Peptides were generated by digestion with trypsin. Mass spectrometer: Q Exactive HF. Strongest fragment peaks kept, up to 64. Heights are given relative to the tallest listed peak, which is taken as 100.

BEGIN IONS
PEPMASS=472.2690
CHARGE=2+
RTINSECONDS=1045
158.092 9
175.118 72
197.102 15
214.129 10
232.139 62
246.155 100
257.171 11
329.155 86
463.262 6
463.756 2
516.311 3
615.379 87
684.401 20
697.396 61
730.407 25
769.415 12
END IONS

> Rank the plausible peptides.
GRN(deam)VVLER 99%

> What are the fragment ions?
158.092 y1-NH3+ | 175.118 y1+ | 197.102 b2-NH3+ | 214.129 b2+ | 329.155 b3+ | 463.262 precursor-H2O++ | 463.756 precursor-NH3++ | 516.311 y4+ | 615.379 y5+ | 730.407 y6+ | 769.415 b7+

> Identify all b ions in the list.
b2, b3 and b7.